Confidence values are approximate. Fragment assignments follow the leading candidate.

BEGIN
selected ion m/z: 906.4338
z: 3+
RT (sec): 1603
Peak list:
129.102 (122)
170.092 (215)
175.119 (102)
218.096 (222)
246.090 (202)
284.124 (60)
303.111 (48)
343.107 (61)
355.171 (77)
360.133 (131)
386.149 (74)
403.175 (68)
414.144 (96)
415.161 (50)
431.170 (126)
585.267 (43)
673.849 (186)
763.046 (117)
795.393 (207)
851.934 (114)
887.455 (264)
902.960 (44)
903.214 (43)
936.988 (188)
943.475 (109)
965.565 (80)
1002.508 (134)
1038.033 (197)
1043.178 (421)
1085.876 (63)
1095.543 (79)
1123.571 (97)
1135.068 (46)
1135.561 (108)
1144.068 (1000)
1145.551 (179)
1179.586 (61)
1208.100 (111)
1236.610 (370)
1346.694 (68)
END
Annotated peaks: 175.12 y1, 218.10 a2, 246.09 b2, 284.12 APD internal, 303.11 b3, 343.11 b4-NH3, 360.13 b4, 403.18 a5, 414.14 b5-NH3, 431.17 b5, 585.27 PDAMVA internal, 673.85 y11(2+), 795.39 y14(2+), 851.93 y15(2+), 887.46 y16(2+), 936.99 y17(2+), 965.57 y8, 1002.51 y18(2+), 1038.03 y19(2+), 1095.54 y20(2+), 1135.07 y21-H2O(2+), 1135.56 y21-NH3(2+), 1144.07 y21(2+), 1179.59 y22(2+), 1208.10 y23(2+), 1236.61 y24(2+), 1346.69 y11
Best match: NMGGAPDAMVAIGADHEDIAIREAHR, 99%
Formula: C112H181N37O38S2; Theoretical neutral mass: 2716.2810 Da; Share of listed intensity explained: 73%; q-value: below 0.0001; Protein: Small ribosomal subunit protein uS2 (rpsB, B2UPX6); Location: 153-178; Protein's organism: Akkermansia muciniphila; Neutral mass: 2716.280 Da; Order not fixed by the main ion series: N1-M2, G13-D15, H16-D18, I19-H25

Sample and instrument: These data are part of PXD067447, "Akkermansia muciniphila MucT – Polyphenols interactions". The biological source of the sample is Akkermansia muciniphila ATCC BAA-835. Experimental condition: strain: MucT (ATCC BAA-835); material: cells; medium: basal medium; treatment: vehicle control; time: 21 h. Cleaved with trypsin. Instrument: Orbitrap Exploris 480; fragmentation: HCD.